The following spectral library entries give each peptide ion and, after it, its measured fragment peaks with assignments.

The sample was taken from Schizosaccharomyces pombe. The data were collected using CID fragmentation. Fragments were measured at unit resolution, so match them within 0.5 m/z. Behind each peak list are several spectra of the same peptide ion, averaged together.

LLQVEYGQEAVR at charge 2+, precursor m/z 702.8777
227.20 [33] [b2]
274.20 [92] [y2]
341.30 [27]
342.30 [32]
345.30 [115] [y3]
355.30 [147] [b3]
426.30 [43] [a4]
452.30 [28]
453.30 [39]
454.40 [120] [b4]
455.40 [39] [b4 iso1]
456.30 [30]
470.30 [36]
474.30 [216] [y4]
475.40 [32] [y4 iso1]
501.60 [31]
503.40 [40]
538.40 [38]
555.30 [45] [a5]
560.10 [31]
565.40 [69] [b5-H2O]
566.30 [56]
572.20 [50]
581.00 [519] [y10-H2O++]
583.30 [257] [b5]
584.30 [45]
585.20 [31]
588.20 [34]
589.90 [372] [y10++]
590.50 [67]
600.30 [26]
602.40 [193] [y5]
603.40 [45] [y5 iso1]
616.30 [61]
618.40 [59]
629.70 [36]
630.20 [29]
633.30 [32]
637.40 [33]
639.30 [35]
641.40 [46] [y6-H2O]
642.30 [59] [y6-NH3]
644.20 [38]
646.40 [57]
647.60 [35]
648.50 [46]
649.50 [82]
651.50 [67]
659.30 [926] [y6]
660.40 [131] [y6 iso1]
667.50 [110]
670.70 [64]
672.70 [50]
675.80 [75]
676.40 [121]
678.50 [49]
680.00 [70]
682.50 [67]
684.40 [206]
685.30 [166]
686.30 [67]
688.30 [58]
693.20 [313]
694.00 [292]
694.50 [122]
718.30 [26]
728.40 [54] [b6-H2O]
729.40 [48]
746.40 [299] [b6]
747.40 [58] [b6 iso1]
785.40 [36] [b7-H2O]
803.40 [105] [b7]
804.40 [47]
805.60 [42]
817.40 [31]
822.40 [1000] [y7]
823.50 [160] [y7 iso1]
888.30 [28]
914.50 [38] [b8-NH3]
931.50 [133] [b8]
932.60 [40] [b8 iso1]
933.50 [43] [y8-H2O]
934.40 [32]
951.40 [775] [y8]
952.50 [133] [y8 iso1]
987.20 [32]
1033.40 [27]
1050.50 [572] [y9]
1051.60 [115] [y9 iso1]
1060.50 [120] [b9]
1061.50 [43] [b9 iso1]
1114.50 [27] [b10-NH3]
1131.50 [238] [b10]
1132.40 [71] [b10 iso1]
1161.60 [36] [y10-NH3]
1178.60 [96] [y10]
1179.50 [31] [y10 iso1]
1213.50 [35] [b11-NH3]
1230.50 [339] [b11]
1231.60 [113] [b11 iso1]
Estimated confidence: 0.99

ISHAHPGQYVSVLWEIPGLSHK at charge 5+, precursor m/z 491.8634
201.10 [175] [b2]
213.10 [34]
279.20 [47]
320.20 [31]
351.50 [63]
355.10 [334]
356.40 [100]
360.00 [30]
364.30 [90]
376.20 [55]
381.70 [31]
385.30 [31]
387.40 [104]
393.60 [101]
394.40 [184]
402.20 [31]
406.20 [49]
407.20 [35]
411.10 [37]
415.40 [74]
418.30 [37]
420.30 [158]
421.30 [31]
426.60 [51]
429.00 [35]
431.30 [37]
432.10 [32]
433.10 [36]
440.70 [83] [y8++]
441.30 [68]
450.50 [29]
454.30 [79]
456.50 [137]
461.00 [90]
463.90 [249]
465.10 [27]
466.00 [44]
473.30 [47]
474.10 [153]
475.60 [81]
480.10 [131]
482.60 [329]
483.70 [122]
485.70 [32]
496.90 [168]
510.70 [32]
525.70 [47]
533.90 [1000] [y9++]
535.10 [115]
536.60 [43]
546.00 [109] [b10++]
546.80 [143]
563.30 [39]
569.10 [31]
573.80 [55]
580.40 [267]
581.40 [75]
585.70 [180]
589.70 [155] [b11++]
590.50 [465] [y10++]
591.30 [74]
598.30 [48]
605.90 [86]
610.50 [34]
617.20 [34]
624.70 [51]
627.30 [43]
628.50 [35]
630.00 [429] [b12-H2O++]
630.90 [134]
631.30 [35]
635.40 [68]
636.30 [52]
638.70 [279]
639.50 [487]
640.40 [55]
655.70 [29]
659.90 [33]
663.40 [69]
664.60 [28]
668.90 [31]
672.60 [39]
673.40 [27]
675.40 [29]
683.60 [747] [y12++]
684.50 [141]
686.70 [36]
695.50 [154] [b13++]
696.50 [76]
698.40 [36]
706.40 [66]
710.00 [52]
751.50 [102] [y7]
777.40 [33]
778.60 [31]
782.30 [720]
783.40 [398]
836.40 [68]
852.40 [43]
920.60 [28]
Estimated confidence: 0.98

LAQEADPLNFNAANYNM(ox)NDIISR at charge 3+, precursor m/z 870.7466
261.40 [137]
375.40 [387] [y3]
376.10 [69]
431.20 [86]
441.30 [80]
490.10 [227]
513.10 [237] [b5]
519.20 [76]
571.20 [247]
603.40 [197] [y5]
620.10 [125]
621.20 [92]
628.40 [962] [b6]
629.80 [125]
642.60 [347] [b12++]
643.60 [166]
657.40 [156]
663.90 [224] [y11++]
699.50 [198] [y12++ or y6-H2O]
700.60 [177]
717.70 [271]
724.20 [189]
739.50 [82]
756.90 [194]
778.30 [152]
794.40 [195]
797.70 [271]
800.50 [274]
801.60 [246]
803.70 [405]
804.40 [91]
809.10 [122]
816.80 [789] [b15++]
818.70 [169]
821.70 [177]
823.80 [156]
825.20 [181]
827.70 [286]
830.20 [620] [y14++]
834.50 [258]
835.40 [284]
838.50 [321] [b8]
839.70 [257]
841.60 [150]
843.90 [251]
848.60 [465]
850.00 [131]
851.40 [135]
852.50 [559]
853.30 [607]
861.60 [446]
915.90 [140]
925.20 [103]
934.30 [112]
947.60 [328] [b17++]
952.30 [365] [b9]
953.40 [297]
961.10 [195]
964.50 [91]
975.20 [205]
978.40 [689] [y8]
979.50 [149] [y8 iso1]
983.30 [467]
984.20 [330]
991.90 [1000] [y17++]
992.70 [870]
996.20 [163]
1015.20 [127]
1028.20 [114]
1041.30 [433]
1049.70 [603] [y18++]
1098.30 [158]
1099.50 [267] [b10]
1100.70 [258]
1110.30 [229]
1112.80 [69]
1118.60 [551] [b20++]
1119.30 [270]
1133.80 [180]
1141.30 [428]
1150.10 [176]
1166.80 [203]
1175.00 [520] [b21++]
1183.60 [154]
1191.20 [301]
1199.60 [165]
1210.10 [88]
1214.90 [111]
1218.70 [153] [b22++]
1234.60 [86]
1255.60 [414] [y10]
1267.60 [149]
1284.60 [141] [b12]
1285.30 [154]
1355.70 [394] [b13]
1357.20 [155]
1469.60 [188] [b14]
1580.60 [79]
1609.20 [88]
1632.70 [156] [b15]
Estimated confidence: 0.99

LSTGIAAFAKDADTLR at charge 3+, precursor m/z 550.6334
221.10 [29]
228.60 [95]
263.20 [42]
272.20 [307] [b6++]
272.90 [29]
288.20 [29]
298.70 [29]
359.30 [62] [b4]
369.10 [54]
372.60 [69]
381.80 [31]
409.30 [32]
436.20 [50]
445.30 [71] [y8++]
452.10 [31]
453.20 [28]
454.50 [27]
456.30 [613]
457.40 [148]
469.90 [106]
486.70 [25]
487.00 [34]
491.10 [29]
492.70 [73]
495.90 [133]
496.50 [40]
501.10 [31]
504.80 [41]
505.70 [45]
507.80 [81]
509.70 [89]
510.40 [49]
513.80 [68]
516.30 [30]
518.90 [116] [y9++]
522.00 [34]
524.30 [115]
525.20 [61]
526.60 [35]
528.10 [25]
528.90 [41]
529.70 [29]
530.50 [26]
531.50 [49]
532.40 [112]
533.00 [166]
533.70 [69]
534.60 [41]
536.30 [71]
538.80 [1000]
539.60 [39]
541.60 [199]
542.60 [97]
543.40 [454] [b6]
544.40 [102] [b6 iso1]
580.00 [91]
580.50 [49]
584.30 [323]
585.30 [86]
588.90 [220]
589.40 [99]
596.40 [74] [b7-H2O]
597.70 [254]
598.40 [128]
601.40 [27]
611.20 [71]
612.30 [26]
614.40 [265] [b7]
615.40 [66] [b7 iso1]
634.50 [39]
643.30 [37]
652.10 [37]
660.50 [100]
666.40 [144]
672.20 [52]
681.10 [352]
682.10 [26]
690.10 [83]
704.30 [49]
710.60 [48]
729.70 [30]
738.60 [61]
743.40 [88] [b8-H2O]
744.50 [34] [b8-H2O iso1]
747.60 [35]
761.50 [83] [b8]
762.50 [26] [b8 iso1]
765.30 [51]
766.80 [79]
767.60 [83]
836.50 [81]
889.30 [107] [y8]
890.40 [34] [y8 iso1]
923.30 [26]
1036.40 [42]
1037.40 [27]
1089.40 [32]
1107.50 [39] [y10]
1108.60 [34] [y10 iso1]
1195.40 [31]
Estimated confidence: 0.99

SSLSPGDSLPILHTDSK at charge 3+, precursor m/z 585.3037
175.10 [11]
234.20 [41] [y2]
270.10 [57] [b3-H2O]
339.30 [14]
357.20 [55]
375.20 [76] [b4]
455.90 [31] [y8++]
460.80 [76] [y13+++]
489.80 [13]
521.50 [48]
527.40 [42] [y15+++]
549.60 [15]
550.50 [18]
555.80 [26] [y10++]
556.60 [12]
558.40 [14]
564.20 [10]
566.20 [12]
567.50 [29]
569.60 [23]
573.50 [162]
576.20 [31]
626.50 [10]
641.80 [37] [y12++]
677.40 [12]
681.60 [26]
682.00 [11]
690.50 [1000] [y13++]
691.50 [22]
725.00 [22] [y14-H2O++]
734.10 [690] [y14++]
735.00 [13]
742.90 [22]
752.10 [93] [b15-H2O++]
752.50 [36]
760.80 [54] [b15++]
761.50 [24]
781.70 [33]
790.60 [576] [y15++]
833.90 [11]
839.10 [24]
910.50 [29] [y8]
911.60 [12] [y8 iso1]
1146.50 [21]
Estimated confidence: 0.99